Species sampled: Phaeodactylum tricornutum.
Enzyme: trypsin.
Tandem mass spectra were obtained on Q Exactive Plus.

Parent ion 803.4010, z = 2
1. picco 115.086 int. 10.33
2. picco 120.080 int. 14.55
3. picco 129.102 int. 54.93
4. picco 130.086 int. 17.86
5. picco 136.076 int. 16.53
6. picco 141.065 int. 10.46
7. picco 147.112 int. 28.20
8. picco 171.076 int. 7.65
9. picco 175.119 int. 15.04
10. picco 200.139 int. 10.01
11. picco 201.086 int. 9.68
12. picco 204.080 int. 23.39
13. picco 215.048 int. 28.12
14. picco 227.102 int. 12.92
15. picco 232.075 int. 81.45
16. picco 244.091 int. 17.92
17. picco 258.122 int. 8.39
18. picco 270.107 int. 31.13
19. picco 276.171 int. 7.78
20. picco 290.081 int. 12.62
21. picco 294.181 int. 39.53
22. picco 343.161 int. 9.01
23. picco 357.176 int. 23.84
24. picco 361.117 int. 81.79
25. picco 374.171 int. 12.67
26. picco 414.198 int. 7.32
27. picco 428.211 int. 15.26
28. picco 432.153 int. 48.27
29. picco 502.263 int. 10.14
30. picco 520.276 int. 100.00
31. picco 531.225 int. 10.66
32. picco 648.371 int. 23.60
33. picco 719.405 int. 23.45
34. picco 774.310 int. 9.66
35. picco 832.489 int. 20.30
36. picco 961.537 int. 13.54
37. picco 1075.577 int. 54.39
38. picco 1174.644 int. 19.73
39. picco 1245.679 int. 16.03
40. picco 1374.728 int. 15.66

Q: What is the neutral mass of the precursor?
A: 1604.787 Da, calculated as (m/z − 1.00728) × 2.

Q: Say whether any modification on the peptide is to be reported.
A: Yes; carbamidomethylation on C2.

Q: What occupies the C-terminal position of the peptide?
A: K = lysine.

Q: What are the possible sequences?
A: AC(+57.02)EAVNELAKPEFK
Confidence in the match: secure, 99%

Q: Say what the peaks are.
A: 520.276 is y4, 361.117 is b3, 232.075 is b2, 129.102 is y1-H2O, 1075.577 is y9, 432.153 is b4, 294.181 is y2, 147.112 is y1, 357.176 is int NEL, 648.371 is y5, 719.405 is y6, 204.080 is a2, 832.489 is y7, 1174.644 is y10, 244.091 is int NE, 130.086 is y1-NH3, 1245.679 is y11, 1374.728 is y12, 428.211 is int NELA, 120.080 is immonium F, 961.537 is y8, 227.102 is int PE, 374.171 is int PEF, 290.081 is int C(+57.02)E, 531.225 is b5, 502.263 is y4-H2O, 200.139 is int AK, 201.086 is int EA, 774.310 is b7, 343.161 is int VNE, 276.171 is y2-H2O, 414.198 is int EAVN

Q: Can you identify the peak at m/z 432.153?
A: m/z 432.153 represents b4, namely the first 4 residues (ACEA), charge 1+.

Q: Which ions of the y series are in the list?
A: y1, y2, y4, y5, y6, y7, y8, y9, y10, y11 and y12.

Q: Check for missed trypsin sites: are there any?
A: Count: 0.